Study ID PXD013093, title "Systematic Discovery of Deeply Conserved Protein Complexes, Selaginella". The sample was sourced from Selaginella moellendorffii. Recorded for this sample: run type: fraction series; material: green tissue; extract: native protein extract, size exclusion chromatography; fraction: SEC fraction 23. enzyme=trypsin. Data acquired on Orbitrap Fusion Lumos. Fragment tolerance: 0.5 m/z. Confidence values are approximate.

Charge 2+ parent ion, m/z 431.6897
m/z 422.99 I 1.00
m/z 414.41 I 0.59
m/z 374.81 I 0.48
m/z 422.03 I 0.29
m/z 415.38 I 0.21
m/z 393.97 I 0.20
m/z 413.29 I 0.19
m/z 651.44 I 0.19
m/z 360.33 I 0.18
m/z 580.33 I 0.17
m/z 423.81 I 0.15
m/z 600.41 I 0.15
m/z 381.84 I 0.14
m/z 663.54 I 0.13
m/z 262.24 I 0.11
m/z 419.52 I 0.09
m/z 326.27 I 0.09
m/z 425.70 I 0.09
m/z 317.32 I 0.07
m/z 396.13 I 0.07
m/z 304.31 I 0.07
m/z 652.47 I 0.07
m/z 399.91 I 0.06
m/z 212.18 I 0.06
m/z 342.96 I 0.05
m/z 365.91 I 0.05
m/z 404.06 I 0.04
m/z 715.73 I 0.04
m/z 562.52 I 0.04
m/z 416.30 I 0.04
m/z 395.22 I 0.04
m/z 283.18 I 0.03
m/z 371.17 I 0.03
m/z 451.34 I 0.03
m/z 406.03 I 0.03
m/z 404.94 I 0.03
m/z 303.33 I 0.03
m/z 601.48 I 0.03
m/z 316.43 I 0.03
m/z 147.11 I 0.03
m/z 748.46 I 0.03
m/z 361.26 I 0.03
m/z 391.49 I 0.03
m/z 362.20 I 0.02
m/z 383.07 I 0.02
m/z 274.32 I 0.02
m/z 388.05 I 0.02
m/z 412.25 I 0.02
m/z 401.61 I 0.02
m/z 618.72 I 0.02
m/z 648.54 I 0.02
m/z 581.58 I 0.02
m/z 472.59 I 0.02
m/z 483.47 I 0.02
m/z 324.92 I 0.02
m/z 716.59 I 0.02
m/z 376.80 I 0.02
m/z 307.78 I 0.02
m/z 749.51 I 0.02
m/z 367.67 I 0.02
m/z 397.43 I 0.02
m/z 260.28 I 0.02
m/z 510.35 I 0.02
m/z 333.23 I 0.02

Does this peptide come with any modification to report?
Yes. Modification list: oxidation on M5.

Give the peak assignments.
y2 +ER (304.31); y3 +M[Oxidation] (451.34); y4 +E (580.33); y5 +A (651.44); y5++ (326.27); y6 +P (748.46); y6++ (374.81); b2 +NP (212.18); b3 +A (283.18); b4 +E (412.25); b4-NH3 (395.22); prec-H2O++ (422.99); y5 13C (652.47)

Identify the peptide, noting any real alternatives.
NPAEM[Oxidation]ER
P(correct): 0.95
Alternative assignments: none

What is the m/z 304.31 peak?
The peak at m/z 304.31 comes from y2, that is, the last 2 residues (ER), charge 1+.

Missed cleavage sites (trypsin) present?
None present.

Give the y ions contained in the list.
y2, y3, y4, y5 and y6.

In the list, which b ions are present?
b2, b3 and b4.